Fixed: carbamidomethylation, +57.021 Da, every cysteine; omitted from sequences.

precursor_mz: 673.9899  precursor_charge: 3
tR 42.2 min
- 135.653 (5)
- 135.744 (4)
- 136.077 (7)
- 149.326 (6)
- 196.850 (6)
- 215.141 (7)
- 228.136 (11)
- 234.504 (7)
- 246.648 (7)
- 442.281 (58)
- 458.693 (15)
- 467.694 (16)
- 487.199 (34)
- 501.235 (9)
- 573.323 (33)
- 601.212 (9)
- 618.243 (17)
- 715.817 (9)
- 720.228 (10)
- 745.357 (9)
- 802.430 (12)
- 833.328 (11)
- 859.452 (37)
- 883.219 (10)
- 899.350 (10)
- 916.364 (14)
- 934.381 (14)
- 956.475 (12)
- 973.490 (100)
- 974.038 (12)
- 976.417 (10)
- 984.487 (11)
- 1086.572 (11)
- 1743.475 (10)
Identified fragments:
ion	m/z
y4	442.281
y5 +M	573.323
y7 +QT	802.430
y8 +G	859.452
y9 +N	973.490
y10 +L	1086.572
b4	487.199
b5 +M	618.243
b7 +SQ	833.328
b8 +T	934.381
y9-NH3	956.475
b5-NH3	601.212
b8-H2O	916.364
int(TL)	215.141
int(LN)	228.136
Top candidate: PM[+15.9949]NQMSQTLNGQTMGPLR (confident, 98%)
Mods: oxidation on M2
Theoretical neutral mass: 2018.9336 Da
Backbone bonds with an ion: 9 of 17
Source protein: Mastermind-like protein 2 (MAML2, Q8IZL2)
Protein positions: 1028-1045
Taxon: Homo sapiens
Residues the ladder does not order: P1-Q4, S6-Q7, Q12-T13, G15-R18

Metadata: This one is from Homo sapiens. The proteins were cleaved with trypsin. Fragmentation: HCD.